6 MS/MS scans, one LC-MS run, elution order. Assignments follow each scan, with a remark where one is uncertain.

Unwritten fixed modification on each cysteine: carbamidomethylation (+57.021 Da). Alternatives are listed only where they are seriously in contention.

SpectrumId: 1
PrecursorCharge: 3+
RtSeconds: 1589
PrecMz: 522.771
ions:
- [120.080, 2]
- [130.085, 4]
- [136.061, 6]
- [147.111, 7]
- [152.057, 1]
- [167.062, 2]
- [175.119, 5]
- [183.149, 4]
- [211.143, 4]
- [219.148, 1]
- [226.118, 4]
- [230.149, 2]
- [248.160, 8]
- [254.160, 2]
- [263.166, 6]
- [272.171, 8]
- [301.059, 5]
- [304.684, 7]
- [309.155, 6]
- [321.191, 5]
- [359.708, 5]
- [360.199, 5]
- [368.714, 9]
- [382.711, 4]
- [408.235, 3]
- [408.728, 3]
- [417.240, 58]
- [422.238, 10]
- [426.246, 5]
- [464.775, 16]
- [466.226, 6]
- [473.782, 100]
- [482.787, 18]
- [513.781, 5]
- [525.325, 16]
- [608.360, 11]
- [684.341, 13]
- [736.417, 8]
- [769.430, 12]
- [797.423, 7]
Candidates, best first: unidentified

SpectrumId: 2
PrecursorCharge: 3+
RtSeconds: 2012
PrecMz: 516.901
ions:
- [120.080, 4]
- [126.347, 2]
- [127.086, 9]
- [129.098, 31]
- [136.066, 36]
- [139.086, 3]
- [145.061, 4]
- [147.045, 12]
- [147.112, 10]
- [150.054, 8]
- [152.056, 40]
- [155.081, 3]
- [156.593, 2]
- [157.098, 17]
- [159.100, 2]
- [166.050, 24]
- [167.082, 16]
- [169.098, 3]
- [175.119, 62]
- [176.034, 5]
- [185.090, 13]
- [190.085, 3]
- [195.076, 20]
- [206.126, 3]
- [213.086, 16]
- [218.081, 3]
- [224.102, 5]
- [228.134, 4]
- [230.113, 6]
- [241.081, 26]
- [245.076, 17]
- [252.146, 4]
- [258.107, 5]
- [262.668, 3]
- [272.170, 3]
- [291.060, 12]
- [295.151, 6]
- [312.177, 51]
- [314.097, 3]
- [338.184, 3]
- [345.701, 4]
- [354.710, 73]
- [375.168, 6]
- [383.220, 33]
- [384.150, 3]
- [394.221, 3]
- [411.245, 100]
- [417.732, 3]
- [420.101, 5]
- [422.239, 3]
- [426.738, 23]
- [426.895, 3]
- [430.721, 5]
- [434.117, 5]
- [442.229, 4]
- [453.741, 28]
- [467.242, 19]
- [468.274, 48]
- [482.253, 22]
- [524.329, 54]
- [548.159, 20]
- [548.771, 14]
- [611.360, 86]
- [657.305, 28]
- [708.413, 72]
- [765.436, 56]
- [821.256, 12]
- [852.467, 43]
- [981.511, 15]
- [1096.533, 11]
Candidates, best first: no peptide assigned

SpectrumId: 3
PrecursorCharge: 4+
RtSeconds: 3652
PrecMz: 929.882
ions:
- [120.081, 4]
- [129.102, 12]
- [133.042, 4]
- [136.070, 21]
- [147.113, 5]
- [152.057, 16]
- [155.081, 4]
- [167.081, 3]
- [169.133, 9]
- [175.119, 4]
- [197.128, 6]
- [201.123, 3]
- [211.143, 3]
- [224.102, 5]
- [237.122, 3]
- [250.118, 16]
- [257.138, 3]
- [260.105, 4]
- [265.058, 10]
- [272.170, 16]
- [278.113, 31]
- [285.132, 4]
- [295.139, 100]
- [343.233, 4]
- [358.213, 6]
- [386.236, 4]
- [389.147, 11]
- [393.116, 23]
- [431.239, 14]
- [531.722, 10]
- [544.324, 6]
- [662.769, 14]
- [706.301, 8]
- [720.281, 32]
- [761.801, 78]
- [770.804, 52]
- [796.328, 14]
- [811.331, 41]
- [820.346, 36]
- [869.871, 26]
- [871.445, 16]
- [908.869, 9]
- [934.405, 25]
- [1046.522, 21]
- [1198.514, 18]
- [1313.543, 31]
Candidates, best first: no confident match

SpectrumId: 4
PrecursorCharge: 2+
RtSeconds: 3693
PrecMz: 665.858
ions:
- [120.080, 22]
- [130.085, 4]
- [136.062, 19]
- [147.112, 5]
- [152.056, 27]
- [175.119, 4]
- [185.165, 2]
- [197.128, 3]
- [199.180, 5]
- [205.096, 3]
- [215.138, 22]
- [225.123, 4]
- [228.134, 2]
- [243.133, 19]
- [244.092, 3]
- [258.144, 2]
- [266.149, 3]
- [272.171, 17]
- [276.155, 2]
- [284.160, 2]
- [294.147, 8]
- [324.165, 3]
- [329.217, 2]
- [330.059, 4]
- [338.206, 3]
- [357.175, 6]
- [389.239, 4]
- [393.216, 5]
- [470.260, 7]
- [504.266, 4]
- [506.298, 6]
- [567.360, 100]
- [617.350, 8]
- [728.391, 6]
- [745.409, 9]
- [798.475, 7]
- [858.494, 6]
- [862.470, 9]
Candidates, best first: no reliable match

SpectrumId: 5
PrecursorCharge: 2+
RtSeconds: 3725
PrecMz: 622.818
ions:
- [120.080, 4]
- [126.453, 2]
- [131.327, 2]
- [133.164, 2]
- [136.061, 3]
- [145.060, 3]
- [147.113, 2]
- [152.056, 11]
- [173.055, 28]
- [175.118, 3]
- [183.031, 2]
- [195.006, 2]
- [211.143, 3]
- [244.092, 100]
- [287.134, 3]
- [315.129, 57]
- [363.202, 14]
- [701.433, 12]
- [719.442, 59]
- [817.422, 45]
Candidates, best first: no confident match

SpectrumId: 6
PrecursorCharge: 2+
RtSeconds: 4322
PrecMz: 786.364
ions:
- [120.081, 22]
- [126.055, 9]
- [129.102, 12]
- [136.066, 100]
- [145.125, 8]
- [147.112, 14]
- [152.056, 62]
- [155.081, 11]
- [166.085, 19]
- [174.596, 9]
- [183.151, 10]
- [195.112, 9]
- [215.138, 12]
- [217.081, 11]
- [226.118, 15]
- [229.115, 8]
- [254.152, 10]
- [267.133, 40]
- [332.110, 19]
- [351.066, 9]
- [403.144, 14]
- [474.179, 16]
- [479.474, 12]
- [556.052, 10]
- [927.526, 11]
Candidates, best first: no reliable match

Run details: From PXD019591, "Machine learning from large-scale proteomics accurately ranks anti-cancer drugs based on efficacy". Organism(s): Homo sapiens. Conditions of this sample: material: cancer cell line. The sample was digested using trypsin. The instrument used was Q Exactive Plus.